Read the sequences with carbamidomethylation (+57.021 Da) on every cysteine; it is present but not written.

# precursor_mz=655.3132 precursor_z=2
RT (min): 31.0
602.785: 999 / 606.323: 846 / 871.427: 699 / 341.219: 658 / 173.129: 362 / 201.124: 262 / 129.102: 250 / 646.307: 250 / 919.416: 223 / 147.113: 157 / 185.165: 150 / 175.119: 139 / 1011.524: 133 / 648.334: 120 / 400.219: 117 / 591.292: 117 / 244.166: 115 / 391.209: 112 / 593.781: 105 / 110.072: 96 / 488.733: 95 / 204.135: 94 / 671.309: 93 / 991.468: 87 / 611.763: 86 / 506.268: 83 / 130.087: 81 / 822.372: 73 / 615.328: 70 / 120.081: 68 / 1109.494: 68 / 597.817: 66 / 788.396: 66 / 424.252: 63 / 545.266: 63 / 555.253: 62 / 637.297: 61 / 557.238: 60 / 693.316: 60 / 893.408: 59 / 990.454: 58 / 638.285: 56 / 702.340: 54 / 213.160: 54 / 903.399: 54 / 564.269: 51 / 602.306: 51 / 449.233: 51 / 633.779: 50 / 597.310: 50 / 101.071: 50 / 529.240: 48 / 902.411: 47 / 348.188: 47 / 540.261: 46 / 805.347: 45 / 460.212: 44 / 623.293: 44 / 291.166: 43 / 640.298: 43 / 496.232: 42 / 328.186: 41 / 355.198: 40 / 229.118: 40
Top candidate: FSRPEESSQSR
How sure: highly likely
Modifications: none | Molecular formula: C53H84N18O21 | Explained intensity: 14% | Bonds covered: 5 of 10 | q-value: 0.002 | Species: Homo sapiens | Precursor neutral mass: 1308.612 Da | Residues whose order the peaks leave open: F1-R3, S7-S10
Peaks accounted for: 101.071 [immonium Q], 120.081 [immonium F], 175.119 [y(1)], 391.209 [b(3)], 460.212 [y(8)++], 564.269 [y(5)], 646.307 [p-H2O++], 693.316 [y(6)], 805.347 [y(7)-NH3], 822.372 [y(7)], 902.411 [b(8)-H2O], 903.399 [b(8)-NH3], 919.416 [y(8)]

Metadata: The sample material stems from Homo sapiens. Conditions of this sample: material: cells; extract: anti-Flag immunoprecipitation. Digestion protease: trypsin. Tandem mass spectra were obtained on Q Exactive HF by means of HCD fragmentation.